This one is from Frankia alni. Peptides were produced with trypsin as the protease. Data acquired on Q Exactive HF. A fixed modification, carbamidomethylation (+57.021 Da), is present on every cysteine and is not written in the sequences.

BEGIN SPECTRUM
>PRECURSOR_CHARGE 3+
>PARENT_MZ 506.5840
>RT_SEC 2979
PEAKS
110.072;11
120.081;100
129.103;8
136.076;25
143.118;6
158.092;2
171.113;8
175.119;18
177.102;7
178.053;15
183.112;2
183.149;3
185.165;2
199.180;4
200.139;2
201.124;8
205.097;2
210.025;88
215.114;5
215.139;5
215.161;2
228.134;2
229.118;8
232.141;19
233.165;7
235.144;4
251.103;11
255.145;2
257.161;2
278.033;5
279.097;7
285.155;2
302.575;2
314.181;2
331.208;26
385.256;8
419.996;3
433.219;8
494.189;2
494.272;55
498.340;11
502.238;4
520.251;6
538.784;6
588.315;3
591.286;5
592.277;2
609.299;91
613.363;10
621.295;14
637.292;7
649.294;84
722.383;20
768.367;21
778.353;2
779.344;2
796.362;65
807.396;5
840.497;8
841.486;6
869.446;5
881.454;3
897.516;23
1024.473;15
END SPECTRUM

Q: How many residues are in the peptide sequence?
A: It has 12 residues.

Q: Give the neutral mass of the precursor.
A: M = (m/z − 1.00728) × 3 = 1516.730 Da.

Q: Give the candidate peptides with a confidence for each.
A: RFESEFLDYVGR - confident

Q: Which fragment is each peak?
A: {"imm. F": 120.081, "y5": 609.299, "b5": 649.294, "b6": 796.362, "y4": 494.272, "y3": 331.208, "imm. Y": 136.076, "a6": 768.367, "y6": 722.383, "y2": 232.141, "y1": 175.119, "b8": 1024.473, "a5": 621.295, "int DY-CO": 251.103, "int LD": 229.118, "int LD-CO": 201.124, "b3": 433.219, "int DY": 279.097, "b4": 520.251, "y7": 869.446, "y5-H2O": 591.286, "y2-NH3": 215.114, "b4-H2O": 502.238, "y3-NH3": 314.181, "b6-H2O": 778.353, "y1-NH3": 158.092, "y5-NH3": 592.277}

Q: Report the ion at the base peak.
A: The identity of the m/z 120.081 peak is imm. F: the immonium ion of phenylalanine.

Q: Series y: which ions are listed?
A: y1, y2, y3, y4, y5, y6 and y7.

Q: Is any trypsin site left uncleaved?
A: The peptide has 1, after R1.

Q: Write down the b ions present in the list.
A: b3, b4, b5, b6 and b8.